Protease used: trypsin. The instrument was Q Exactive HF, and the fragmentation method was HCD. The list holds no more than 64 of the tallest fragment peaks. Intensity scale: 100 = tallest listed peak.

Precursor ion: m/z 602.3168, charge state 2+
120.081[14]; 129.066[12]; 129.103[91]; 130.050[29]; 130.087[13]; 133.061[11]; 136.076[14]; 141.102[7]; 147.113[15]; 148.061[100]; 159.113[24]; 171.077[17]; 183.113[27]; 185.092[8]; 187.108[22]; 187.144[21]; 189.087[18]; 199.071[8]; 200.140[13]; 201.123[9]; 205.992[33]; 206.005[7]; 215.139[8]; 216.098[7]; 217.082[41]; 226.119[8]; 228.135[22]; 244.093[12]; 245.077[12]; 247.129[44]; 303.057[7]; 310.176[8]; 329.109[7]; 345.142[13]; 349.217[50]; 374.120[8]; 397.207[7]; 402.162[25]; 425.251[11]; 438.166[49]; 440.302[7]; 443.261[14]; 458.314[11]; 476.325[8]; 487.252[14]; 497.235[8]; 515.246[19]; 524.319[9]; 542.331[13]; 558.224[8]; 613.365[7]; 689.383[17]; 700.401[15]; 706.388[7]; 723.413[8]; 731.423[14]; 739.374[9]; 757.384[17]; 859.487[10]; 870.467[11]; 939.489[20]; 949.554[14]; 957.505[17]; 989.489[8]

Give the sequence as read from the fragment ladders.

The neutral mass calculated from the precursor m/z 602.3168 and charge 2+ is 1202.619 Da.

y series | from C-terminus | start H2O + H+ (19.018):
y1 148.061: +129.043 = E
y2 247.129: +99.068 = V
y? 689.383: +442.254 = a gap that this step does not resolve
y? 859.487: +170.104 = a mass that would fit A + V, or G + L/I
From the final y ion to the whole peptide (MH+): 344.14 = a gap that this step does not resolve

b ions, from the N-terminus, starting at a proton (1.007):
b2 217.082: +216.075 = a mass that would fit C + L/I, or D + T, or E + S
b3 345.142: +128.060 = Q
b4 402.162: +57.020 = G
b5 515.246: +113.084 = L/I
b7 757.384: +242.138 = a mass that would fit E + L/I, or K + N
b8 870.467: +113.083 = L/I
b9 957.505: +87.038 = S
End of the b ladder to MH+ - H2O: 228.11 = a mass that would fit D + L/I, or E + V, or M + P

Combined: <216.075>QGL<242.138>LSVE. These steps give only the mass of each gap. Any L could be I.

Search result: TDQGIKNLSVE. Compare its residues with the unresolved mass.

TD accounts for the 216.075 gap (calc. 216.075).
KN accounts for the 242.138 gap (calc. 242.138).
Total: 1202.614 Da calculated, 1202.619 Da from the precursor.

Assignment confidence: 99%
Explained peaks:
ion	m/z
y1-H2O	130.050
y1	148.061
a2	189.087
b2-H2O	199.071
b2	217.082
y2	247.129
b3	345.142
b4	402.162
int. KNLS	443.261
a5	487.252
b5-H2O	497.235
b5	515.246
y6	689.383
b7-H2O	739.374
b7	757.384
y8	859.487
b8	870.467
b9-H2O	939.489
b9	957.505